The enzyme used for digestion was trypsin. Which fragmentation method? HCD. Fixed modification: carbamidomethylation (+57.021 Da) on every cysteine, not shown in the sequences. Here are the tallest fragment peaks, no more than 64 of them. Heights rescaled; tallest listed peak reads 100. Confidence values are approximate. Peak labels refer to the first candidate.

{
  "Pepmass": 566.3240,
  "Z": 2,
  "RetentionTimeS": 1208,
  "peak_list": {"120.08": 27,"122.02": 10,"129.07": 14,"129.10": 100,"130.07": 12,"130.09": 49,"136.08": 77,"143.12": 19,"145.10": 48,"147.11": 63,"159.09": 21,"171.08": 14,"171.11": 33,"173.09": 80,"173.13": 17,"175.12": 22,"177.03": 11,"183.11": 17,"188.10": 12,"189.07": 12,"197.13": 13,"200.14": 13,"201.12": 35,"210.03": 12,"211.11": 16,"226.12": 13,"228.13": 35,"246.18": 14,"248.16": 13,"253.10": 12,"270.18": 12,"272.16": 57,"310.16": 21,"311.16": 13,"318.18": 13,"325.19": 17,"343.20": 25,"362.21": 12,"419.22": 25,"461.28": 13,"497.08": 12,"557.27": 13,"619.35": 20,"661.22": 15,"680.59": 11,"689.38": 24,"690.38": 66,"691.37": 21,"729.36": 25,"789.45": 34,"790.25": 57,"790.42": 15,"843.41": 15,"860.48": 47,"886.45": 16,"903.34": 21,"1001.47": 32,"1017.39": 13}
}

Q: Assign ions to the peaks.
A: 147.11: y1 +K | 318.18: y3 +NG | 419.22: y4 +T | 619.35: y6 +TV | 690.38: y7 +A | 789.45: y8 +V | 860.48: y9 +A | 173.09: b2 +TA | 272.16: b3 +V | 343.20: b4 +A | 129.10: y1-H2O | 130.09: y1-NH3 | 325.19: b4-H2O | 145.10: a2 | 270.18: VAV internal

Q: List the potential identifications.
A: TAVAVATVTNGK
Match confidence: 99%

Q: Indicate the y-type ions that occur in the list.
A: y1, y3, y4, y6, y7, y8 and y9.

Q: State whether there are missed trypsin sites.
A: Missed cleavages: none.

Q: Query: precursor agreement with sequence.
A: Calculated m/z: 566.3220; error: +3.5 ppm.

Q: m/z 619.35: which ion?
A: The m/z 619.35 peak is y6, meaning the last 6 residues (TVTNGK), charge 1+.